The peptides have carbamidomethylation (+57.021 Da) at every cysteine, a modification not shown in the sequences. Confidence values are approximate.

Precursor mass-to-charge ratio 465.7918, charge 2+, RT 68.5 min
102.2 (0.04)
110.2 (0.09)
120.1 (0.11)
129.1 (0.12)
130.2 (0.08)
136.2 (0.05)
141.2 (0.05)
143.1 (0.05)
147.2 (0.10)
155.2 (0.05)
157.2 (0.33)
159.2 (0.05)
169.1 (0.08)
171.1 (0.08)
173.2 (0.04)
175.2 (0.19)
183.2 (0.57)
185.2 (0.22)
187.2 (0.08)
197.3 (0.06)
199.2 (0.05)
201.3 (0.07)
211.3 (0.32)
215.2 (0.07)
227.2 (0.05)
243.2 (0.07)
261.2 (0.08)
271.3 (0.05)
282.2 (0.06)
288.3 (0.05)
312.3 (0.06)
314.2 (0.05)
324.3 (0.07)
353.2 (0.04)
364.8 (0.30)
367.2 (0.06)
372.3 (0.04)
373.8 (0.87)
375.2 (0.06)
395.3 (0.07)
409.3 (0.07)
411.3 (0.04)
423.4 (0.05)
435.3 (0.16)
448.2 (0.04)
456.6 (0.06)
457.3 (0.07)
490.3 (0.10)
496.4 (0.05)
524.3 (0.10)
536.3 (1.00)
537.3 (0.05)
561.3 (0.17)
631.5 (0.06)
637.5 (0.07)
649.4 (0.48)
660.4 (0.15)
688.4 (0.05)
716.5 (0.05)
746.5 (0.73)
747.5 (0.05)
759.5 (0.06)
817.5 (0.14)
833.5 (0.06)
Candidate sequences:
* IAPLTFLR [0.80]
* LAPLTFLR [0.20]
Leucine and isoleucine cannot be told apart here.
Assignments under the best match:
175.2,y1
288.3,y2
435.3,y3
536.3,y4
649.4,y5
746.5,y6
373.8,y6++
817.5,y7
409.3,y7++
185.2,b2
282.2,b3
395.3,b4
496.4,b5
271.3,y2-NH3
631.5,y5-H2O
364.8,y6-H2O++
157.2,a2
120.1,imm F
537.3,y4 isotope
747.5,y6 isotope

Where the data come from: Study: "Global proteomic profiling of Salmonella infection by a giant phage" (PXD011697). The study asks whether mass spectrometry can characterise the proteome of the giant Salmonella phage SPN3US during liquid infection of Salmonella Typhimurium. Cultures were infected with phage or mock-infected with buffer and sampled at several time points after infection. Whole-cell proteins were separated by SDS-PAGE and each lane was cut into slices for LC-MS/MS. Sample details: organism: Salmonella enterica serovar Typhimurium; material: cells; medium: M9CA medium with glucose. For digestion, trypsin was used. Mass spectrometer used: Orbitrap Fusion Lumos. Fragment tolerance: 0.5 m/z.